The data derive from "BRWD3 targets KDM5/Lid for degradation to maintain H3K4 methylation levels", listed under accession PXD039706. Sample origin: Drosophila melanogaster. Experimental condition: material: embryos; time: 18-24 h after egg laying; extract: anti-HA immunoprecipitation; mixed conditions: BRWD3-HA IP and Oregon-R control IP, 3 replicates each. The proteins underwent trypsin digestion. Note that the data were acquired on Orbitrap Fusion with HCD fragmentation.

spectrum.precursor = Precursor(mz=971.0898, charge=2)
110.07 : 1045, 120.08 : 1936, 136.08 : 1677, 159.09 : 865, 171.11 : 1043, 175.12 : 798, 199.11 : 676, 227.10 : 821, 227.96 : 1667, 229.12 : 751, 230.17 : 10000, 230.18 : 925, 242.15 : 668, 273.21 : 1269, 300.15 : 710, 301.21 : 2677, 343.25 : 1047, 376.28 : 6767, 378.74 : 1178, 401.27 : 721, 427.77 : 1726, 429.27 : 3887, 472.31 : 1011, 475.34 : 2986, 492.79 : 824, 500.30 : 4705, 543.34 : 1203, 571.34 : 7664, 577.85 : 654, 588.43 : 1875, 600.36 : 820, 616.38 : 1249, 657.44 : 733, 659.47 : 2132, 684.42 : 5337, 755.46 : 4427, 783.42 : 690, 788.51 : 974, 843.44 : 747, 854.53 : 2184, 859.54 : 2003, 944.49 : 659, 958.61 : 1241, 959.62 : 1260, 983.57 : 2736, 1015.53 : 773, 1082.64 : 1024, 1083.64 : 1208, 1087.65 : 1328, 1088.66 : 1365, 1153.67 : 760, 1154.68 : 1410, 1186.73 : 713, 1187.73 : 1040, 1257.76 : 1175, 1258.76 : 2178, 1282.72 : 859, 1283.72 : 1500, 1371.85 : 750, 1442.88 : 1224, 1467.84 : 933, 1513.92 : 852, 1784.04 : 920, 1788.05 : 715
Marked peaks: {"376.28": "y1", "475.34": "y2", "588.43": "y3", "659.47": "y4", "788.51": "y5", "859.54": "y6", "958.61": "y7", "1087.65": "y8", "1186.73": "y9", "1257.76": "y10", "301.21": "b1", "429.27": "b2", "500.30": "b3", "571.34": "b4", "684.42": "b5", "755.46": "b6", "854.53": "b7", "983.57": "b8", "1082.64": "b9", "1153.67": "b10", "1282.72": "b11", "273.21": "a1", "401.27": "a2", "472.31": "a3", "543.34": "a4", "171.11": "internal AV", "229.12": "internal VE", "300.15": "internal AVE", "230.17": "intact tag", "959.62": "y7 iso1", "1083.64": "b9 iso1", "1088.66": "y8 iso1", "1187.73": "y9 iso1"}
Call: [TMT6plex]-AQAAIAVEVAEALVK[TMT6plex]
Conf.: almost certain
Backbone bonds with an ion: 14 of 14 | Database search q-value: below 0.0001 | Source protein: ATP synthase F(1) complex subunit delta, mitochondrial (ATPsyndelta, Q9W2X6) | Organism: Drosophila melanogaster